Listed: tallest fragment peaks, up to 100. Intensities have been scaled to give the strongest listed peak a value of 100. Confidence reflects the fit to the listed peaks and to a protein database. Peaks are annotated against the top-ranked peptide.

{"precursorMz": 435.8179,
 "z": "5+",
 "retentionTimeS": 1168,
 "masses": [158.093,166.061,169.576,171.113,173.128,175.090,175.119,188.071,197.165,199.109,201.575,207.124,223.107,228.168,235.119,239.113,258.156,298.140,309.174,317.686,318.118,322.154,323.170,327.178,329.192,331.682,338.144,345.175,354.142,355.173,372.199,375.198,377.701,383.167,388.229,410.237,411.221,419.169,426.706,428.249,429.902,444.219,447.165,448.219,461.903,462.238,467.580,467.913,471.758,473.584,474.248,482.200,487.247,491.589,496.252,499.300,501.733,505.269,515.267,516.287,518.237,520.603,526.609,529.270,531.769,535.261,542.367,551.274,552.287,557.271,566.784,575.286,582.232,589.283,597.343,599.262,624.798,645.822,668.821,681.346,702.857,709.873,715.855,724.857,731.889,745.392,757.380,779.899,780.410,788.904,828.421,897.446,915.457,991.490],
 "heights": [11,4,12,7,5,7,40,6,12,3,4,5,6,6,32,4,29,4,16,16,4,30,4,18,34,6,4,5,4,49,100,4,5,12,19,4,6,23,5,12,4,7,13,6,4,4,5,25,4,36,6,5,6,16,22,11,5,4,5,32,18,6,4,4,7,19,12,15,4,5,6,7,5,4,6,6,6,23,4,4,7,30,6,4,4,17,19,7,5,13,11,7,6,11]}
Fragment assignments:
175.119 y1 +R
322.154 y2 +M[+15.9949]
599.262 y4 +YN
428.249 b4
331.682 b6++ +PH
375.198 b7++ +S
709.873 b13++
473.584 b13+++
745.392 b14++ +A
788.904 b15++ +S
158.093 y1-NH3
258.156 y2-CH4SO
372.199 y3-CH4SO
419.169 y3-NH3
535.261 y4-CH4SO
582.232 y4-NH3
410.237 b4-H2O
411.221 b4-NH3
323.170 b6-NH3++
779.899 b15-H2O++
Top hit: KLGEPHSIDRLGDASYNM[+15.9949]R
Confidence: 90%
Chemical formula: C91H147N29O31S | Mass error: -0.3 ppm | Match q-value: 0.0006 | Species: Caulobacter vibrioides | Measured neutral mass: 2174.053 Da | Order not fixed by the main ion series: K1-E4, P5-H6, I8-D13, Y16-N17

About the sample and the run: Species: Caulobacter vibrioides. Sample conditions: strain: NA1000 derivative; material: cells; extract: anti-FLAG co-immunoprecipitation after formaldehyde crosslinking. Proteolytic enzyme: trypsin. Acquired on Q Exactive Plus with HCD.